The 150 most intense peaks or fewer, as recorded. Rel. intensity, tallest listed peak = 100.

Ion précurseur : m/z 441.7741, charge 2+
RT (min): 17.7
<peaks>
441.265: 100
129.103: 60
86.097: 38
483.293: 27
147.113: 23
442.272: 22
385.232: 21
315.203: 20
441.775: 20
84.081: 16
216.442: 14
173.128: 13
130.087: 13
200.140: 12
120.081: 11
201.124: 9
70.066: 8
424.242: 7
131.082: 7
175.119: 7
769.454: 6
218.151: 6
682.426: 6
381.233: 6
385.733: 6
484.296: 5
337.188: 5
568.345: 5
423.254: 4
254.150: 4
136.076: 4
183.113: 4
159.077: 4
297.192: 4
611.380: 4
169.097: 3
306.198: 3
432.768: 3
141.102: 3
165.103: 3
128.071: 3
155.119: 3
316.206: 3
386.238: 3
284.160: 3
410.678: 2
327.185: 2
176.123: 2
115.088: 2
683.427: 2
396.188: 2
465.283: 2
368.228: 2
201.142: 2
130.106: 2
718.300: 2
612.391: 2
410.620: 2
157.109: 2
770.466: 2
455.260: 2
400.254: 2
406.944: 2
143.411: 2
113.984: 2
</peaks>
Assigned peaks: y1 +K (147.113), y2 +A (218.151), y3 +P (315.203), y5 +PA (483.293), y6 2+ +K (306.198), y7 +A (682.426), y8 +S (769.454), y8 2+ (385.232), b2 +LS (201.124), b4 +AK (400.254), b6 +PA (568.345), y1-H2O (129.103), y1-NH3 (130.087), y2-H2O (200.140), y3-H2O (297.192), y4-H2O (368.228), b2-H2O (183.113), b3-H2O (254.150), a2 (173.128), precursor-H2O 2+ (432.768), precursor 2+ (441.775), int. SA-CO (131.082), int. PA-CO (141.102), int. SA (159.077), int. PA (169.097), int. PAPA (337.188), P immonium (70.066), K-NH3 immonium (84.081), L/I immonium (86.097), y1-H2O iso1 (130.106), y2-H2O iso1 (201.142), y3 iso1 (316.206), y8 2+ iso1 (385.733), y8 2+ iso2 (386.238), y5 iso1 (484.296), y7 iso1 (683.427)
Top candidate: LSAKPAPAK (prob. 0.99)
Modifications: none; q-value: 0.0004; Source protein: Non-histone chromosomal protein HMG-14 (Hmgn1, P18608); Precursor neutral mass: 881.534 Da; Residues the ladder does not order: P5-A6

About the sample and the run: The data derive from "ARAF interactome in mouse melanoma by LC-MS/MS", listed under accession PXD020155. Sampled organism(s): Mus musculus. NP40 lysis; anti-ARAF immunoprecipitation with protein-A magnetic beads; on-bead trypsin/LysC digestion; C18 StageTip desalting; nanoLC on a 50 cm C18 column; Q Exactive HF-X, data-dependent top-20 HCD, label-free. Sample details: strain: NRAS-mutated mouse melanoma cells; material: cultured melanoma cells; medium: HAM F-12 with 10% fetal bovine serum; extract: anti-ARAF immunoprecipitation, on-bead tryptic digest. Proteolysis was carried out with trypsin. Fragmentation: HCD; instrument: Q Exactive HF-X.